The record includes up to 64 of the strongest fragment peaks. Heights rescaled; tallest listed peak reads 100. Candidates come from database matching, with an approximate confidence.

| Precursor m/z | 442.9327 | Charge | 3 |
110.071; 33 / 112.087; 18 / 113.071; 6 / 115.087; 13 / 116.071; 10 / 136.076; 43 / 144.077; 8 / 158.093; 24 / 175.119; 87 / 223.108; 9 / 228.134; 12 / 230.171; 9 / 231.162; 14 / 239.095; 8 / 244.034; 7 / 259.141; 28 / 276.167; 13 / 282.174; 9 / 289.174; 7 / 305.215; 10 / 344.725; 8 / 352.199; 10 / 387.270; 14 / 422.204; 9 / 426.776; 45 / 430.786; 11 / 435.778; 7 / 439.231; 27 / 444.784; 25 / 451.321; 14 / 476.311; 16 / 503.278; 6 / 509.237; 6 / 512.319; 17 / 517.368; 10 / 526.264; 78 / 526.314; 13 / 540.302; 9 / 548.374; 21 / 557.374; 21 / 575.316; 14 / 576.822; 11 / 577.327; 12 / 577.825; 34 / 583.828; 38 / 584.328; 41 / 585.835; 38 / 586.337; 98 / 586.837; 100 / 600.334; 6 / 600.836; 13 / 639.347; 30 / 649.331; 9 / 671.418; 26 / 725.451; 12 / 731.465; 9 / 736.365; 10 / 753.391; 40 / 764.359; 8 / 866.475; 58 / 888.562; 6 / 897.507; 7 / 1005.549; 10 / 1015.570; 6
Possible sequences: {"[+304.2071]-RLNISYTR": "near certain"}
Modifications: a TMTpro tag on the N-terminus
Elemental formula: C52[13C]7H100N16[15N]2O16
Precursor mass error: +1.7 ppm
Bond coverage: 7 of 7
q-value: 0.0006
Residues whose order the peaks leave open: none
Explained peaks:
175.119 y1
526.264 y4
866.475 y7
136.076 Imm-Y
753.391 y6
639.347 y5
259.141 y2-NH3
439.231 y3
671.418 b3-NH3
444.784 b5++
158.093 y1-NH3
557.374 b2-NH3
112.087 Imm-R-NH3
231.162 b1++
526.314 b6++
276.167 y2
228.134 int LN
305.215 tag ion
736.365 y6-NH3
422.204 y3-NH3
344.725 b3++
435.778 b5-H2O++
509.237 y4-NH3
888.562 b5

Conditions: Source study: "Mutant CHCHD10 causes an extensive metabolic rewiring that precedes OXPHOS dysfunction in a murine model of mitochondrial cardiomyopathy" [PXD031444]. The biological source of the sample is Mus musculus. Experimental condition: material: heart. The proteins had been digested by trypsin. Spectra from Orbitrap Fusion Lumos, fragmentation method HCD.